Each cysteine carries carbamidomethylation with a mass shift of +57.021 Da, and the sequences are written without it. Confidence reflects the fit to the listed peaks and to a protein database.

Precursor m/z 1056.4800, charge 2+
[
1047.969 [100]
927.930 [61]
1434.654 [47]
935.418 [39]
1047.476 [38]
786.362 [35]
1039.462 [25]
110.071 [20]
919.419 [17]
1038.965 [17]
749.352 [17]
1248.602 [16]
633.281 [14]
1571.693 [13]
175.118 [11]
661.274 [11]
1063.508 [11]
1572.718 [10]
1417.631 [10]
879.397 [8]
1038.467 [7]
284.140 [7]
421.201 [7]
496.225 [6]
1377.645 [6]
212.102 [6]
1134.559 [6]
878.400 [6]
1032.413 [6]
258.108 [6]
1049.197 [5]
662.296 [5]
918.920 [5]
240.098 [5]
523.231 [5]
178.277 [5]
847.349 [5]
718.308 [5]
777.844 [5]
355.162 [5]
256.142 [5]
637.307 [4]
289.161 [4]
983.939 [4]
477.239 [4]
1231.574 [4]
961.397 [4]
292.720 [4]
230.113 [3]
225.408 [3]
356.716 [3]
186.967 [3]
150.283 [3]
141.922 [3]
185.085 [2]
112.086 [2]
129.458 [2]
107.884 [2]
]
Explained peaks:
175.118: y1
289.161: y2
477.239: y4
749.352: y7
878.400: y8
935.418: y9
1063.508: y10
1134.559: y11
1248.602: y12
1377.645: y13
1434.654: y14
1571.693: y15
786.362: y15^2+
879.397: y16^2+
927.930: y17^2+
258.108: b2
355.162: b3
1231.574: y12-NH3
1417.631: y14-NH3
777.844: y15-NH3^2+
918.920: y17-H2O^2+
919.419: y17-NH3^2+
983.939: y18-NH3^2+
240.098: b2-H2O
523.231: b4-H2O
661.274: b5-NH3
718.308: b6-NH3
847.349: b7-NH3
961.397: b8-NH3
1032.413: b9-NH3
230.113: a2
1047.476: parent-H2O^2+
1047.969: parent-NH3^2+
256.142: int. PW-CO
284.140: int. PW
421.201: int. PWH
110.071: imm H
112.086: imm R-NH3
Possible peptides: {"QEPWHGENAKGESGQSTNR": "99%"}
Monoisotopic mass: 2110.9417 Da
Precursor error: +1.8 ppm
Share of listed intensity explained: 81%
Bond coverage: 14 of 18
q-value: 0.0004
Organism: Homo sapiens

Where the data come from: organism=Homo sapiens. The proteins underwent trypsin digestion. The measurements were made on Orbitrap Fusion Lumos.